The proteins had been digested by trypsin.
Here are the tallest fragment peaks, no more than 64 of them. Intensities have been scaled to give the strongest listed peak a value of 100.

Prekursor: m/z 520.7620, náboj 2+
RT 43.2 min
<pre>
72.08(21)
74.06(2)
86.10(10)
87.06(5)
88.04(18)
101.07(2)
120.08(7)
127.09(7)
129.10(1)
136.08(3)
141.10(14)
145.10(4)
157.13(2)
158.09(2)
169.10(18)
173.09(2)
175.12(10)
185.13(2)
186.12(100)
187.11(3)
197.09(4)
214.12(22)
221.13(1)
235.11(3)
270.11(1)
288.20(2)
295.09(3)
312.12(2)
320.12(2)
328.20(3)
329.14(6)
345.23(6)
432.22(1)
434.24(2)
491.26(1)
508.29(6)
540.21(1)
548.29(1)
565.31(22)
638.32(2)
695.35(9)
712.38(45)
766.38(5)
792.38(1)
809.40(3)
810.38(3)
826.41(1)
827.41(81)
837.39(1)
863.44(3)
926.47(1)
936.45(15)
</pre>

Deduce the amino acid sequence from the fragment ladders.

A precursor at m/z 520.7620 with charge 2+ means a neutral mass of 1039.509 Da.

For the y series, read from the C-terminus and start from water plus a proton (19.018):
y1 175.12: +156.10 = R
y2 288.20: +113.08 = L/I
y3 345.23: +57.03 = G
y4 508.29: +163.06 = Y
y5 565.31: +57.02 = G
y6 712.38: +147.07 = F
y7 827.41: +115.03 = maybe D
y8 926.47: +99.06 = V
MH+ - last y ion: 114.05 = N

b ladder as read from the N-terminus, with a proton (1.007) as the base:
b2 214.12: +213.11 = tentatively G + R, or N + V, order unknown
b3 329.14: +115.02 = maybe D

So far the sequence reads NV{115.02}FGYGLR, with masses in place of the unread parts. L = Leu or Ile.

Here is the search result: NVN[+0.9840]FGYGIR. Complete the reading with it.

- N[+0.9840]: calculated 115.027, observed 115.02
The whole peptide comes to 1039.509 Da, against 1039.509 measured.

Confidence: confident, 99%
Peak labels: 175.12 = y1, 288.20 = y2, 345.23 = y3, 508.29 = y4, 565.31 = y5, 712.38 = y6, 827.41 = y7, 926.47 = y8, 214.12 = b2, 329.14 = b3, 158.09 = y1-NH3, 328.20 = y3-NH3, 491.26 = y4-NH3, 548.29 = y5-NH3, 695.35 = y6-NH3, 810.38 = y7-NH3, 197.09 = b2-NH3, 312.12 = b3-NH3, 87.06 = a1, 186.12 = a2, 320.12 = internal N[+0.9840]FG, 72.08 = imm V, 86.10 = imm L/I, 120.08 = imm F, 136.08 = imm Y